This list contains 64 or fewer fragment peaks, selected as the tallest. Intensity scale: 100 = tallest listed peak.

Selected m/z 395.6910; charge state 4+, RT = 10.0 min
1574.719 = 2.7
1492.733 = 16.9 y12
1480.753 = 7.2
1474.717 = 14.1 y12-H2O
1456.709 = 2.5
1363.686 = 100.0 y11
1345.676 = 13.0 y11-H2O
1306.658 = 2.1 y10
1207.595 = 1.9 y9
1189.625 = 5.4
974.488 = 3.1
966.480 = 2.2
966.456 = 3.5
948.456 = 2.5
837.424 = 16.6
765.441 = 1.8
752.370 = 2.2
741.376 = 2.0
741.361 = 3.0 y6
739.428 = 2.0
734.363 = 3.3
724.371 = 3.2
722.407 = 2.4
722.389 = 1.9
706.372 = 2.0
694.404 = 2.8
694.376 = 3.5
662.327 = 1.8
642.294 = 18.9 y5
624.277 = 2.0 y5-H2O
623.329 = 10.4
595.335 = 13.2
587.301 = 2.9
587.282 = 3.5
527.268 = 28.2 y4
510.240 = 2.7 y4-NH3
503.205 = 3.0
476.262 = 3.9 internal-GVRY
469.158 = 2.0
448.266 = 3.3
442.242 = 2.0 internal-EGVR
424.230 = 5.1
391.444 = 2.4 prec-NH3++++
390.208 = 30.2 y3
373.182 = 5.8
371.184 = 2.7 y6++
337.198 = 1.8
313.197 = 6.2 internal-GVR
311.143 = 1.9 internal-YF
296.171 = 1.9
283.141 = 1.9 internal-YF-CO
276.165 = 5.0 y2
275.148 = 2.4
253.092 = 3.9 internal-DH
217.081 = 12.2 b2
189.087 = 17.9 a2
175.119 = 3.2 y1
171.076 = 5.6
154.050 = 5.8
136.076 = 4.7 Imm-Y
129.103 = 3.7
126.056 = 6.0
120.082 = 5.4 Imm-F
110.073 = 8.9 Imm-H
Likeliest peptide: SEGVRYFVDHNTR - 99%
Modifications: none; Chemical formula: C68H102N22O22; Monoisotopic mass: 1578.7539 Da; Precursor error: -12.0 ppm; Matched intensity: 68%; Cleavages seen: 10 of 12; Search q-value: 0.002; Protein: NEDD4-like E3 ubiquitin-protein ligase WWP2 (WWP2, O00308); Taxon: Homo sapiens

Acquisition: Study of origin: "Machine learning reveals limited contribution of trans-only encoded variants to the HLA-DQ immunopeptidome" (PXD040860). The biological source of the sample is Homo sapiens. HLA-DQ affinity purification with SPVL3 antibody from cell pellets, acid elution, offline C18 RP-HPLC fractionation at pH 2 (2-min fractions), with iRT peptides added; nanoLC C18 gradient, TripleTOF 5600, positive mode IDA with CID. The sample: run type: fraction series; strain: IHW09004; material: HLA-homozygous B lymphoblastoid cells; medium: RPMI with 15% fetal bovine serum and sodium pyruvate; extract: HLA-DQ-bound peptides (SPVL3 antibody affinity eluate); fraction: RP-HPLC fraction 18. Enzyme: none (no digestion step). MS used: TripleTOF 5600.